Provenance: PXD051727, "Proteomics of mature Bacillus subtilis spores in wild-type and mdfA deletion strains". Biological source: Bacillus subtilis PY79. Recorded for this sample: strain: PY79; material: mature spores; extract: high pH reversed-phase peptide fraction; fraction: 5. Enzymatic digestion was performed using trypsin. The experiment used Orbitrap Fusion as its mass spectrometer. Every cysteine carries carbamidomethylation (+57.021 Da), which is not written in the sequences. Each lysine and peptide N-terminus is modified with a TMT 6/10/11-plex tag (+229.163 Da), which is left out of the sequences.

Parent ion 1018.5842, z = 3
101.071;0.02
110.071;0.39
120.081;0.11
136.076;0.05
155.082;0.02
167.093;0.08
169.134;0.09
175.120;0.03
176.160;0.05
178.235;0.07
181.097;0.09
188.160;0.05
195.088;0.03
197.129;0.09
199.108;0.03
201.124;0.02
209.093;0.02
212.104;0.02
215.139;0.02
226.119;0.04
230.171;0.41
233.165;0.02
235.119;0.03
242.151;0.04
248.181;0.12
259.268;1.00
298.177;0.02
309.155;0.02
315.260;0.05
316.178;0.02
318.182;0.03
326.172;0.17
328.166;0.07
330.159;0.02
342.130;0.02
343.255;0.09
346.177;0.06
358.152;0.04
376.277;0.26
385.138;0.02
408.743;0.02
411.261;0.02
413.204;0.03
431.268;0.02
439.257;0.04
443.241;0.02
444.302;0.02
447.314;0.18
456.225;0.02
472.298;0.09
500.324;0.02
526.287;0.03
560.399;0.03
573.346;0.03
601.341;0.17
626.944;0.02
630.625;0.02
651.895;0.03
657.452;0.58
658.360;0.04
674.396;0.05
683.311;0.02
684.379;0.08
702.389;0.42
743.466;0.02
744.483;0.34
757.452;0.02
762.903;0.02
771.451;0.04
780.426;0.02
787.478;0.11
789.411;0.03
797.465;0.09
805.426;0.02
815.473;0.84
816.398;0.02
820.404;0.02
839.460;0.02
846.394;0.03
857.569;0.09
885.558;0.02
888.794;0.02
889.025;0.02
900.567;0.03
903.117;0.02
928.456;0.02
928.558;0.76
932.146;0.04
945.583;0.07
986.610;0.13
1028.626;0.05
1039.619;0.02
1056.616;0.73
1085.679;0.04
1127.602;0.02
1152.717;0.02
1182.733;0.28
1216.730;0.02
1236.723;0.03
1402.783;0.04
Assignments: {"376.277": "y(1)", "447.314": "y(2)", "560.399": "y(3)", "657.452": "y(4)", "744.483": "y(5)", "857.569": "y(6)", "986.610": "y(7)", "1085.679": "y(8)", "1182.733": "y(9)", "343.255": "b(1)", "472.298": "b(2)", "601.341": "b(3)", "702.389": "b(4)", "815.473": "b(5)", "928.558": "b(6)", "1056.616": "b(7)", "684.379": "b(4)-H2O", "797.465": "b(5)-H2O", "315.260": "a(1)", "444.302": "a(2)", "573.346": "a(3)", "674.396": "a(4)", "787.478": "a(5)", "900.567": "a(6)", "1028.626": "a(7)", "167.093": "int GH-CO", "169.134": "int PV-CO", "181.097": "int PT-H2O", "195.088": "int GH", "197.129": "int PV", "199.108": "int PT", "201.124": "int IS", "215.139": "int TL", "226.119": "int QP", "235.119": "int HP", "242.151": "int IQ", "298.177": "int ISP", "326.172": "int PVE", "328.166": "int PTF-H2O", "346.177": "int PTF", "358.152": "int YGH", "411.261": "int ISPL", "439.257": "int PVEI", "526.287": "int PVEIS", "101.071": "imm(Q)", "110.071": "imm(H)", "120.081": "imm(F)", "136.076": "imm(Y)", "230.171": "whole tag"}
Candidate: IEETLIQPTFIYGHPVEISPLAK
P(correct): 0.99
Not ruled out: none
Modifications: only the fixed ones
Molecular formula: C138[13C]8H231N29[15N]2O39
Bond coverage: 16 of 22
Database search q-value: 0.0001
Protein match: Lysine--tRNA ligase (lysS, P37477)
Protein positions: 375-397
Measured neutral mass: 3052.731 Da
Order taken from the database: P8-H14